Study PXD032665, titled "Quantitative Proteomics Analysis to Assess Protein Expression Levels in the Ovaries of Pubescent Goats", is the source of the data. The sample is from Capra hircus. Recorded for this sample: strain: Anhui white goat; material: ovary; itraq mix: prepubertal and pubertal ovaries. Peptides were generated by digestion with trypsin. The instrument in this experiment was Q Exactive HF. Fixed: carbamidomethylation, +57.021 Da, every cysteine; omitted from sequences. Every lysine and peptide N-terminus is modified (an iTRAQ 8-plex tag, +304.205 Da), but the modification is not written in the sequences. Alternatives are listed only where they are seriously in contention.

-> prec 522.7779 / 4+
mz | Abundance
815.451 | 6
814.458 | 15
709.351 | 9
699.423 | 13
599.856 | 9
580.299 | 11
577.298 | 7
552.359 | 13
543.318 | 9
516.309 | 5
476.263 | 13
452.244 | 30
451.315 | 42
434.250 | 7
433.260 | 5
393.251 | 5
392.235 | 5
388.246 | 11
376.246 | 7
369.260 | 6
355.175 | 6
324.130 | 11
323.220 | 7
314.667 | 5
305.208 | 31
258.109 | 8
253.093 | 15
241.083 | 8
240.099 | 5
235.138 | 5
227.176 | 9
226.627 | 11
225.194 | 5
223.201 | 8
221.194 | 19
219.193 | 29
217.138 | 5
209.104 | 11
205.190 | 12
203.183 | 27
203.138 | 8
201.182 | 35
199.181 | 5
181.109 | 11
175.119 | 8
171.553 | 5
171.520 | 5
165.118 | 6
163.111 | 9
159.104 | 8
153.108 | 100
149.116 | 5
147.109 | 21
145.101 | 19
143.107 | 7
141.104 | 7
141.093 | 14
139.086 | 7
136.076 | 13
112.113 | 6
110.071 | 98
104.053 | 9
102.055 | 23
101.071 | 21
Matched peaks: 110.071 imm(H), 451.315 y1, 305.208 cleaved tag, 452.244 b1, 102.055 imm(E), 101.071 imm(Q), 814.458 y4, 476.263 y5^2, 552.359 y2, 699.423 y3, 324.130 int AHD, 580.299 b2, 104.053 imm(M), 709.351 b3, 577.298 y7^2
Peptide: M(ox)QELLMAHDFTK (0.99)
Modifications: oxidation on M1; Theoretical neutral mass: 2087.1005 Da; Precursor mass error: -8.6 ppm; Measured neutral mass: 2087.082 Da